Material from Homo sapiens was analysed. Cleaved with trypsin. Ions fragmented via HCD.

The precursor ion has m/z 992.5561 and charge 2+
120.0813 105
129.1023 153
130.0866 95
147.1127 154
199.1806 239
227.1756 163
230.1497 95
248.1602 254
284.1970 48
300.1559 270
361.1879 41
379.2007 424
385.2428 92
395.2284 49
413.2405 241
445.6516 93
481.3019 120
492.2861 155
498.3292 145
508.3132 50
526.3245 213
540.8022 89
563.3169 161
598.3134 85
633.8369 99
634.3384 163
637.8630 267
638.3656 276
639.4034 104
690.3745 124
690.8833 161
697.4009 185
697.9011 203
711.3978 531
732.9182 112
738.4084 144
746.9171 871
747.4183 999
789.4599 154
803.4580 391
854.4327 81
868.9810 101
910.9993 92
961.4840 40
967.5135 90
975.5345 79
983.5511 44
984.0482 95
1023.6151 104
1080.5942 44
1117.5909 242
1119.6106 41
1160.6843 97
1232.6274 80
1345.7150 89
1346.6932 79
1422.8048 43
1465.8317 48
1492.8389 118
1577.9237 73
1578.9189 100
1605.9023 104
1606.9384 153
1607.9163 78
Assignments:
y1 147.1127
y2 248.1602
y3 379.2007
y4 492.2861
y5 563.3169
y8 961.4840
y9 1117.5909
y10 1232.6274
y11 1345.7150
b2 227.1756
b3 284.1970
b4 413.2405
b5 526.3245
b6 639.4034
b9 1023.6151
b10 1160.6843
b11++ 637.8630
b12++ 711.3978
b13 1492.8389
b13++ 746.9171
b14 1605.9023
b14++ 803.4580
b15++ 868.9810
y1-H2O 129.1023
y1-NH3 130.0866
y2-H2O 230.1497
y3-H2O 361.1879
b4-H2O 395.2284
b5-H2O 508.3132
b13-NH3++ 738.4084
b16-NH3++ 910.9993
a2 199.1806
a4 385.2428
a5 498.3292
a14 1577.9237
parent-H2O++ 983.5511
parent-NH3++ 984.0482
int LGE 300.1559
immonium F 120.0813
b11++ isotope 638.3656
b13++ isotope 747.4183
a14 isotope 1578.9189
Match: LLGELILDRHNFAIMTK
Assignment confidence: firm, 99%
Mods: none
Mass error: +0.0 ppm
Intensity explained: 78%
Protein: Calcium-binding protein 39-like (CAB39L, Q9H9S4)
Location: 231-247
Organism: Homo sapiens
Neutral mass: 1983.098 Da